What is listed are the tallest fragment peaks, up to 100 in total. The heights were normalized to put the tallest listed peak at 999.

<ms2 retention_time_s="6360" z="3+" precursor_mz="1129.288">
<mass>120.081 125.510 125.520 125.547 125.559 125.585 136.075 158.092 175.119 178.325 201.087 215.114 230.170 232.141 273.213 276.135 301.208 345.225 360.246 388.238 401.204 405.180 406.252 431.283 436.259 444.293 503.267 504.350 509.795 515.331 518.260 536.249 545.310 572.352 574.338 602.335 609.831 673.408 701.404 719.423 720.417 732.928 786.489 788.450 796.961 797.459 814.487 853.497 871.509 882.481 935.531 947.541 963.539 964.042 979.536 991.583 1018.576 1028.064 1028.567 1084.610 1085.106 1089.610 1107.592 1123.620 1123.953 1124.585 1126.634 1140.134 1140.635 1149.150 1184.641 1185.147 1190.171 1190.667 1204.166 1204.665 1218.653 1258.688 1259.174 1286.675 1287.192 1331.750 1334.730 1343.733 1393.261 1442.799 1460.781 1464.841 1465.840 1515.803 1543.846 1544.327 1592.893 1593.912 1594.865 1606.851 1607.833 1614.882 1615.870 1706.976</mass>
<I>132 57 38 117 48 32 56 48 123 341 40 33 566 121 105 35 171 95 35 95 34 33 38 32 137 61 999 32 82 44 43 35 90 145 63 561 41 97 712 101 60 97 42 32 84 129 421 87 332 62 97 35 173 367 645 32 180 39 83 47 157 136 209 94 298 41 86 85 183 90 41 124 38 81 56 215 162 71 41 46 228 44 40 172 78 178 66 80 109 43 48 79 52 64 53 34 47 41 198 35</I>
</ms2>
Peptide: [TMT6plex]-ASDVVLGFAELEGYLQK[TMT6plex]QPYFGAVIGR
Confidence in the match: 0.99
Could also be: none in contention
PTMs: a TMT 6/10/11-plex tag on the N-terminus and a TMT 6/10/11-plex tag on K17 | Formula: C152[13C]8H247N35[15N]2O43 | Theoretical neutral mass: 3384.8488 Da | Explained intensity: 72% | Bond coverage: 25 of 26 | Observed mass: 3384.842 Da
Identified fragments:
- 503.267: b3+
- 701.404: b5+
- 979.536: y9+
- 230.170: cleaved tag
- 602.335: b4+
- 814.487: b6+
- 964.042: y15++ iso1
- 871.509: b7+
- 1123.953: precursor-NH3+++ iso1
- 1107.592: y10+
- 1140.635: b17++ iso1
- 1018.576: b8+
- 963.539: y15++
- 301.208: b1+
- 1218.653: b10+
- 572.352: y6+
- 1089.610: b9+
- 120.081: immonium F
- 797.459: y12++ iso1
- 175.119: y1+
- 232.141: y2+
- 1465.840: y11+ iso1
- 273.213: a1+
- 719.423: y7+
- 732.928: y11++
- 673.408: a5+
- 345.225: y3+
- 388.238: b2+
- 1123.620: precursor-NH3+++
- 853.497: y13++
- 1140.134: b17++
- 796.961: y12++
- 1028.567: y16++ iso1
- 1190.667: a10+
- 1464.841: y11+
- 1460.781: b12+
- 574.338: a4+
- 882.481: y8+
- 444.293: y4+
- 1204.166: b18++
- 136.075: immonium Y
- 1592.893: y12+
- 158.092: y1-NH3+
- 1084.610: y17++
- 1286.675: y21++
- 1331.750: b11+
- 515.331: y5+
- 786.489: a6+
- 1184.641: y19++
- 1334.730: y22-NH3++
- 201.087: internal AE
- 1028.064: y16++
- 536.249: internal QPYF
- 276.135: internal GFA
- 360.246: a2+
- 401.204: internal SDVV
- 215.114: y2-NH3+
- 788.450: y12-NH3++

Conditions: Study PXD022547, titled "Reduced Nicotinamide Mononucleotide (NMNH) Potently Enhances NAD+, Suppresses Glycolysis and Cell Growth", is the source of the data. The biological source of the sample is Homo sapiens. Protease used: trypsin. MS/MS on Orbitrap Fusion Lumos, fragmentation by HCD.